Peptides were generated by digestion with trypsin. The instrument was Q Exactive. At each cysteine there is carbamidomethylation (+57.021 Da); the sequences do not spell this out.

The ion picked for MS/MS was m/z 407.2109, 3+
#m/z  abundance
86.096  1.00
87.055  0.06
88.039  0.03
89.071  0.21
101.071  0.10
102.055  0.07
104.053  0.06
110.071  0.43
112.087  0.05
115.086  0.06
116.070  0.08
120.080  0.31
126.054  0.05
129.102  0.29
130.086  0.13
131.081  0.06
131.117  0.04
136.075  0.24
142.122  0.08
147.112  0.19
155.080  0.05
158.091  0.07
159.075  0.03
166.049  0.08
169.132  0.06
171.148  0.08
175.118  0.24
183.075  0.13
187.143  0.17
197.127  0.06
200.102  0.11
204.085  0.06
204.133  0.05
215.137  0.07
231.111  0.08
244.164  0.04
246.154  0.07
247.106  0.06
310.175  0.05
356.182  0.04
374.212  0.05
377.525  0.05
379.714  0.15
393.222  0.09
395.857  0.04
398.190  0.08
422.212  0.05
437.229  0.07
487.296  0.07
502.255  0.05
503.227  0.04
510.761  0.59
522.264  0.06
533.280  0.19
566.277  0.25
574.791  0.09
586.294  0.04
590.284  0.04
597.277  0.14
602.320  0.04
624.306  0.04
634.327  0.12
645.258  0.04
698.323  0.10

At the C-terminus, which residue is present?
Arginine (R).

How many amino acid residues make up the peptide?
The peptide is 10 residues long.

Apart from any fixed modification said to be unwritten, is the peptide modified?
No, none to report.

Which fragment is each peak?
86.096 imm. L/I
88.039 imm. D
101.071 imm. Q
112.087 imm. R-NH3
120.080 imm. F
158.091 y1-NH3
175.118 y1
183.075 b2-NH3
200.102 b2
246.154 y2
374.212 y3
379.714 y6^2
437.229 y7^2
487.296 y4
510.761 y8^2
566.277 y9-NH3^2
574.791 y9^2
602.320 y5

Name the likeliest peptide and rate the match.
{"AQFDRDLQAR": "99%"}

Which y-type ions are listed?
y1, y2, y3, y4, y5, y6, y7, y8 and y9.